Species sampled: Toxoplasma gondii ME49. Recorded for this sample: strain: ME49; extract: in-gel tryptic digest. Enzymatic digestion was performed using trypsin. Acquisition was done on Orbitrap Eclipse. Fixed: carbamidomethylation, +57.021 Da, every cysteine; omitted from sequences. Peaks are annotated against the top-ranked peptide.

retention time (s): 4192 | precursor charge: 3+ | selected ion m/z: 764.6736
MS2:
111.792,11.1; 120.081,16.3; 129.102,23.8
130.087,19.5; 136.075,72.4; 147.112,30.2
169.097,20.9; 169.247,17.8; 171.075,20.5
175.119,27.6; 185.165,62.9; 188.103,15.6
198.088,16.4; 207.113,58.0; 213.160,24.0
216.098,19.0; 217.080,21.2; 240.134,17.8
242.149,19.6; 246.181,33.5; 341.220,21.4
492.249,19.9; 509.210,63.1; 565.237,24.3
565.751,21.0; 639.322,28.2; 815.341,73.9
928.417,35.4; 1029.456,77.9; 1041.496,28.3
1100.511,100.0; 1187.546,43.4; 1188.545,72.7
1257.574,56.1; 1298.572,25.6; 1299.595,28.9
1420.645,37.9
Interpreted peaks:
175.119 → y1
565.237 → y4
815.341 → y6
928.417 → y7
1041.496 → y8
1257.574 → y10
1420.645 → y11
1029.456 → y17++
509.210 → b9-H2O++
207.113 → a2
169.097 → internal-PA
217.080 → internal-TD
240.134 → internal-PAA
136.075 → imm. Y
Potential peptides:
1) AYPAACTHYTDLLSYCTER (0.90)
Modified residues: only the fixed ones
Formula: C99H146N26O33S2
Calculated mass: 2290.9987 Da
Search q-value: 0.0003
From protein: Uncharacterized protein (TGME49_269290, S8GIN8)
Protein positions: 991-1009
Neutral mass: 2290.999 Da